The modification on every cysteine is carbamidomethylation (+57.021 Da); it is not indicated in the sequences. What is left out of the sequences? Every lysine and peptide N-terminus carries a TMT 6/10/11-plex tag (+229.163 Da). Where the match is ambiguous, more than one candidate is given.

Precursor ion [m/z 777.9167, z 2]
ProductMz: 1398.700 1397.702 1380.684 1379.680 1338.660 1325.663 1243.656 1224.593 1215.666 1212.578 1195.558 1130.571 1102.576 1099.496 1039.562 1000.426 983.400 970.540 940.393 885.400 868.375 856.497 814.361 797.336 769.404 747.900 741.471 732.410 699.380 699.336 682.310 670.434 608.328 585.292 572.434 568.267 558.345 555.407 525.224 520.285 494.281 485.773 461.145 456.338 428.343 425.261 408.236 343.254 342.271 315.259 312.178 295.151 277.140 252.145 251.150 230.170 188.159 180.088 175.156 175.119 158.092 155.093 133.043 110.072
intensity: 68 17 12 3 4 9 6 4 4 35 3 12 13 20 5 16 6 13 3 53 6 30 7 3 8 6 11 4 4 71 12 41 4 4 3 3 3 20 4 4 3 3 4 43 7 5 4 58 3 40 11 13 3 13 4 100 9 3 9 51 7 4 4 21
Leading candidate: LLVDADNCLHR
Match probability: 99%
Elemental formula: C63[13C]4H112N19[15N]O20S | Error: +0.1 ppm | Bonds covered: 10 of 10 | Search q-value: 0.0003 | Protein match: Constitutive coactivator of PPAR-gamma-like protein 1 (FAM120A, Q6A0A9) | Location: 46-56 | Measured neutral mass: 1553.819 Da
Peak annotations:
110.072	imm H
133.043	imm C(cam)
158.092	y1-NH3
175.119	y1
230.170	whole tag
251.150	int(LH)
295.151	y2-NH3
312.178	y2
315.259	a1
343.254	b1
408.236	y3-NH3
425.261	y3
428.343	a2
456.338	b2
461.145	int(ADNC)
525.224	int(NCLH)
555.407	b3
568.267	y4-NH3
585.292	y4
670.434	b4
682.310	y5-NH3
699.336	y5
741.471	b5
769.404	parent-NH3++
797.336	y6-NH3
814.361	y6
856.497	b6
868.375	y7-NH3
885.400	y7
970.540	b7
983.400	y8-NH3
1000.426	y8
1099.496	y9
1102.576	a8
1130.571	b8
1195.558	y10-NH3
1212.578	y10
1215.666	a9
1243.656	b9

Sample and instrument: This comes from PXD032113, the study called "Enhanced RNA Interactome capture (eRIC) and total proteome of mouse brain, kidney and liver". The analysed material came from Mus musculus. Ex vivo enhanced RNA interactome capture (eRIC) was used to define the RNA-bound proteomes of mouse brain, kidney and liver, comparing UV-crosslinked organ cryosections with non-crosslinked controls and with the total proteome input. Experimental condition: strain: C57BL/6J; genotype: wild type. The proteins underwent trypsin digestion. Recorded on Orbitrap Fusion Lumos.